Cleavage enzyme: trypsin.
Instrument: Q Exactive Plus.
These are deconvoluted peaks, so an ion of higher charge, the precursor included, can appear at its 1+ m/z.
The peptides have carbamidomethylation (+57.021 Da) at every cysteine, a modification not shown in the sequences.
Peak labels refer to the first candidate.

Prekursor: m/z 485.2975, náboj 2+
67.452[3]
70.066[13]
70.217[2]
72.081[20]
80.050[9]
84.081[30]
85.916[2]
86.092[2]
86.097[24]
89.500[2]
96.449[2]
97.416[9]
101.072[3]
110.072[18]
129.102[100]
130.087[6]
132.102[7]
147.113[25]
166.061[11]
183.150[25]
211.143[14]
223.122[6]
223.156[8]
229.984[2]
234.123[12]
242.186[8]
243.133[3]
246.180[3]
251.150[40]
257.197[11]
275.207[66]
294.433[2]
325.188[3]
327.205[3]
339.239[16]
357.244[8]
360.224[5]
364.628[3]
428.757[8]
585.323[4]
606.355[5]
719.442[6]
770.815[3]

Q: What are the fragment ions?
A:
mz,ion
147.113,y1
246.180,y2
360.224,y3
606.355,y5
719.442,y6
428.757,y7++
251.150,b2
129.102,y1-H2O
130.087,y1-NH3
223.156,a2
72.081,V immonium
84.081,K-NH3 immonium
86.097,L/I immonium
110.072,H immonium

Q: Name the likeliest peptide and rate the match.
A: LHIFVNVK
Reliability: 99%

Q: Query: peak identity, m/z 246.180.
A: m/z 246.180 = y2; the last 2 residues (VK), charge 1+.

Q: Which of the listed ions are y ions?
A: y1, y2, y3, y5, y6 and y7.

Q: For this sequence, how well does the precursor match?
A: That is an error of -0.3 ppm, since the calculated m/z is 485.2976.

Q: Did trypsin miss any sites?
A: None.